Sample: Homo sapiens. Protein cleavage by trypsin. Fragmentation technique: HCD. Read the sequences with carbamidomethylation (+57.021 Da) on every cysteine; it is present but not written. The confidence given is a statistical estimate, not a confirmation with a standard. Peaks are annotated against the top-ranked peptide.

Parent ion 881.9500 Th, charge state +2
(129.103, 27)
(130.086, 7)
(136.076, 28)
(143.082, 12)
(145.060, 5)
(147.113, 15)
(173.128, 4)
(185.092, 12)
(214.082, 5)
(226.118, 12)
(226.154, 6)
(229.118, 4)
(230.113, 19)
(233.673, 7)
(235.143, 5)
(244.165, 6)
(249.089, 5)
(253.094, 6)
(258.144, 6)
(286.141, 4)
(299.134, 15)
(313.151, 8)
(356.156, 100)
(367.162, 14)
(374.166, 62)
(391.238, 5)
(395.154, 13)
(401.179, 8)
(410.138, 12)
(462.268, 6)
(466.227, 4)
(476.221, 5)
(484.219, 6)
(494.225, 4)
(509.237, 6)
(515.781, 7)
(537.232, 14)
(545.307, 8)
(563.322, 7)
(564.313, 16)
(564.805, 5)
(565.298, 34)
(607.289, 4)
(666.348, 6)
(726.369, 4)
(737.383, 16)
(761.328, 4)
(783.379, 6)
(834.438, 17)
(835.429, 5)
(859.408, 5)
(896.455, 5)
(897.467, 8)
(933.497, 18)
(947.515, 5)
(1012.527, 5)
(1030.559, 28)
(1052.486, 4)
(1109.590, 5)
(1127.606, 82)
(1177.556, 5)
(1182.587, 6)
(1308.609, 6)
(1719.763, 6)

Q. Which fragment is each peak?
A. 129.10 [y1-H2O] | 130.09 [y1-NH3] | 136.08 [immonium Y] | 143.08 [b1] | 145.06 [internal-SG] | 147.11 [y1] | 230.11 [b2] | 299.13 [b3-H2O] | 356.16 [b4-H2O] | 374.17 [b4] | 395.15 [internal-SSGY] | 462.27 [internal-PPPVA] | 509.24 [a5] | 515.78 [y10(2+)] | 537.23 [b5] | 563.32 [internal-PPPVAT] | 564.31 [y11(2+)] | 565.30 [y5] | 666.35 [y6] | 737.38 [y7] | 933.50 [y9] | 1030.56 [y10] | 1109.59 [y11-H2O] | 1127.61 [y11]

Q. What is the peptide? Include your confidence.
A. (carb)-VSSGYVPPPVATPFSSK
Probability correct: 0.90
Runners-up: none found

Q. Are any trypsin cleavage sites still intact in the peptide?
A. No site was missed.

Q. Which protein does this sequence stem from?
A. Zyxin (ZYX, Q15942), residues 168 to 184.

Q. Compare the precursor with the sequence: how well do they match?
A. Compared with the calculated m/z (881.9542), the error amounts to -4.7 ppm.